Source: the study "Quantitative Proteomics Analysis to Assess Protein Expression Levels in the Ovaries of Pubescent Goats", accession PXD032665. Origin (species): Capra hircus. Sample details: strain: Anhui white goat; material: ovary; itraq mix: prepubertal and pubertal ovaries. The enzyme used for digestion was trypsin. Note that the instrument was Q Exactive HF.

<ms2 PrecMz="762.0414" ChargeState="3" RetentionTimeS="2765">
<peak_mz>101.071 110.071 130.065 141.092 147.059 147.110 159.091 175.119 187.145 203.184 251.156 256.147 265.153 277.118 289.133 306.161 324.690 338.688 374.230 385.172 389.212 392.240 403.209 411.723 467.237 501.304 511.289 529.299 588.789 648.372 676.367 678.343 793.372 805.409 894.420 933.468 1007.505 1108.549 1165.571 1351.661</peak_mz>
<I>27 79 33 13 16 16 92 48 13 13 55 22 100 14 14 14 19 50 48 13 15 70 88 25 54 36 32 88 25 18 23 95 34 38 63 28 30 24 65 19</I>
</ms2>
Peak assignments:
* 175.119 = y_1 +R
* 306.161 = y_2 +M
* 678.343 = y_5 +C[Propionamide]VV
* 793.372 = y_6 +D
* 894.420 = y_7 +T
* 1007.505 = y_8 +L
* 1108.549 = y_9 +T
* 1165.571 = y_10 +G
* 1351.661 = y_11 +W
* 392.240 = b_1 +[iTRAQ8plex]-S
* 529.299 = b_2 +H
* 265.153 = b_2^2+
* 676.367 = b_3 +F
* 338.688 = b_3^2+
* 805.409 = b_4 +E
* 403.209 = b_4^2+
* 933.468 = b_5 +Q
* 467.237 = b_5^2+
* 588.789 = b_7^2+ +WG
* 289.133 = y_2-NH3
* 511.289 = b_2-H2O
* 256.147 = b_2-H2O^2+
* 501.304 = a_2
* 648.372 = a_3
* 277.118 = int(FE)
* 101.071 = imm. Q
* 110.071 = imm. H
* 159.091 = imm. W
First choice: [iTRAQ8plex]-SHFEQWGTLTDC[Propionamide]VVMR - likely